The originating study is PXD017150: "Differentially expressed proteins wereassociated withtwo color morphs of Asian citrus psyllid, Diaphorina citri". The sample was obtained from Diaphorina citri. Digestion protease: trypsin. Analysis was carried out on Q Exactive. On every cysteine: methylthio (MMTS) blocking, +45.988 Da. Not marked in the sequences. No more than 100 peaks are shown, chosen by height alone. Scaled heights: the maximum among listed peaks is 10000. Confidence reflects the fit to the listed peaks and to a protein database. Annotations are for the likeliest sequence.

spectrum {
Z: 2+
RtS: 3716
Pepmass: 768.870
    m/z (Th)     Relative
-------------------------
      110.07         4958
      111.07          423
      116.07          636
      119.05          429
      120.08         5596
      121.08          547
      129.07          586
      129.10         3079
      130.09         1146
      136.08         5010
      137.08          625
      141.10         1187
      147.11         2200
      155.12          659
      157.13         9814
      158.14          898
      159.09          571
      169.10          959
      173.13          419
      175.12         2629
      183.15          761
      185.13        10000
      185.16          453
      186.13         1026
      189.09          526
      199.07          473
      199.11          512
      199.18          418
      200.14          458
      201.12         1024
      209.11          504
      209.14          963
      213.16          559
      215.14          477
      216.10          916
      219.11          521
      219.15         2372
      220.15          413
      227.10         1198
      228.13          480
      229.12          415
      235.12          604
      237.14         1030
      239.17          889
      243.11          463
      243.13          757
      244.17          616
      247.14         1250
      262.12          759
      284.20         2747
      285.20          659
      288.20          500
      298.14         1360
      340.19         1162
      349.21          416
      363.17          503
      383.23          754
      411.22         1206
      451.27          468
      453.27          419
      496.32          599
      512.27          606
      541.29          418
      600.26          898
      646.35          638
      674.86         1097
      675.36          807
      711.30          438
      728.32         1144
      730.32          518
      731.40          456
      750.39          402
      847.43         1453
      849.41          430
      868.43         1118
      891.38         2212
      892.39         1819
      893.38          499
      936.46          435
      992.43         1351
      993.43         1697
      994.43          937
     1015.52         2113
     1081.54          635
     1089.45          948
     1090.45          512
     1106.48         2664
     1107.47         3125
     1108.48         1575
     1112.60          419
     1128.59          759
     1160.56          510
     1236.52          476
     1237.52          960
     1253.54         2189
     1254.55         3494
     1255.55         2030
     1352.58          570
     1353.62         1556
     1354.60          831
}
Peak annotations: 175.12 (y1 +R), 288.20 (y2 +L), 451.27 (y3 +Y), 600.26 (y4 +C), 728.32 (y5 +Q), 891.38 (y6 +Y), 992.43 (y7 +T), 1106.48 (y8 +N), 1253.54 (y9 +F), 185.13 (b2 +AI), 284.20 (b3 +V), 646.35 (b6 +FNT), 711.30 (y5-NH3), 1089.45 (y8-NH3), 1236.52 (y9-NH3), 157.13 (a2), 185.16 (int(IV-CO)), 213.16 (int(IV)), 216.10 (int(NT)), 219.15 (int(VF-CO)), 247.14 (int(VF)), 262.12 (int(FN)), 363.17 (int(FNT)), 120.08 (imm. F), 136.08 (imm. Y), 121.08 (imm. F iso1), 137.08 (imm. Y iso1), 158.14 (a2 iso1), 186.13 (b2 iso1), 220.15 (int(VF-CO) iso1), 285.20 (b3 iso1), 892.39 (y6 iso1), 1090.45 (y8-NH3 iso1), 1107.47 (y8 iso1), 1108.48 (y8 iso2)
Peptide: AIVFNTYQCYLR
Probability: 99%
Modified residues: only the fixed ones
Calculated monoisotopic mass: 1535.7265 Da
Measured neutral mass: 1535.725 Da
Order not shown by the fragments: A1-I2